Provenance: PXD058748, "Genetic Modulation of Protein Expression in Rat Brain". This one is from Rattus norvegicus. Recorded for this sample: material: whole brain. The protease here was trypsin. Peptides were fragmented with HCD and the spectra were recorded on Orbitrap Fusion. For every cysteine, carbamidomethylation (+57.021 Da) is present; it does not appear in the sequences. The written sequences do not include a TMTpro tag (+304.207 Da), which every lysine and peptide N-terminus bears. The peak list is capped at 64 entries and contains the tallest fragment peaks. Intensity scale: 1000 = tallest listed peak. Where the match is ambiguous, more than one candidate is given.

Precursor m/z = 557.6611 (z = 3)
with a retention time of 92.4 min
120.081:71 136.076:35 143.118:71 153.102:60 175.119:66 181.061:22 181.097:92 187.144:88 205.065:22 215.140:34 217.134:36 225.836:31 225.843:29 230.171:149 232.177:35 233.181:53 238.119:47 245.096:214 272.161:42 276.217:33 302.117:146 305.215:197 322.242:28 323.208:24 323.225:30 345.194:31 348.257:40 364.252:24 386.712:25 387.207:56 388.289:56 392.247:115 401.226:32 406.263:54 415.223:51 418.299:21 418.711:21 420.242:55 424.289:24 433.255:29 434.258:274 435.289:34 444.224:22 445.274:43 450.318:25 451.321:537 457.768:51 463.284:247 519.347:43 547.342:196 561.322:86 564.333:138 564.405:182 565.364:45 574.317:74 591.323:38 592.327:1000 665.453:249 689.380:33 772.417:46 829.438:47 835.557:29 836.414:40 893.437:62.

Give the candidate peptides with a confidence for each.
SAEPM[Oxidation]GITLK [confident, 99%]

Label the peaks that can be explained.
592.327: b3, 451.321: y1, 665.453: y3, 463.284: b2, 245.096: internal PM[Oxidation], 305.215: intact tag, 564.405: y2, 302.117: internal PM[Oxidation]G, 564.333: a3, 392.247: b1, 187.144: internal IT-CO, 574.317: b3-H2O, 893.437: b6, 829.438: b6-CH4SO, 772.417: b5-CH4SO, 445.274: b2-H2O, 272.161: internal GIT, 836.414: b5, 215.140: internal IT, 435.289: a2, 689.380: b4, 835.557: y5, 364.252: a1, 205.065: internal M[Oxidation]G

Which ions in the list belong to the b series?
b1, b2, b3, b4, b5 and b6.

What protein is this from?
55 kDa erythrocyte membrane protein (Mpp1, Q6F6B2), residues 78 to 87.

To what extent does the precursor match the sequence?
The calculated value is m/z 557.6596, and the resulting error is +2.7 ppm.